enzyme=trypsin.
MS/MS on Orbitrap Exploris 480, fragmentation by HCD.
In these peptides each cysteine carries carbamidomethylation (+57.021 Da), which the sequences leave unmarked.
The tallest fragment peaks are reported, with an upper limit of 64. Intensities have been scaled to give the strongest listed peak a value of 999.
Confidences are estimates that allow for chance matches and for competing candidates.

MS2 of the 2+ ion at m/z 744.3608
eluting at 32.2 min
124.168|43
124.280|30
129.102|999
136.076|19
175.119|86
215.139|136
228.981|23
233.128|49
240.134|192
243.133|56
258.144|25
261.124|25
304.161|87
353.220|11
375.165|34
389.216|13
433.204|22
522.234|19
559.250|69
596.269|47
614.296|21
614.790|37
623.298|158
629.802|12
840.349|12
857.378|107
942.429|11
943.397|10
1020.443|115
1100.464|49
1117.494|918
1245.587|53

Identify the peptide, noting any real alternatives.
LEKPYNFYEER, 99%

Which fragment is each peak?
136.08 [Y immonium]; 175.12 [y1]; 215.14 [a2]; 233.13 [int PY-28]; 240.13 [int EK-18]; 243.13 [b2]; 258.14 [int EK]; 261.12 [int PY]; 304.16 [y2]; 353.22 [b3-18]; 375.17 [int PYN]; 389.22 [int KPY]; 433.20 [y3]; 522.23 [int PYNF]; 559.25 [y8^2]; 596.27 [y4]; 614.30 [y9-18^2]; 614.79 [y9-17^2]; 623.30 [y9^2]; 840.35 [y6-17]; 857.38 [y6]; 1020.44 [y7]; 1100.46 [y8-17]; 1117.49 [y8]; 1245.59 [y9]

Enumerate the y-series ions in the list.
y1, y2, y3, y4, y6, y7, y8 and y9.

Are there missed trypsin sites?
No missed sites.

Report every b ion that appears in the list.
b2.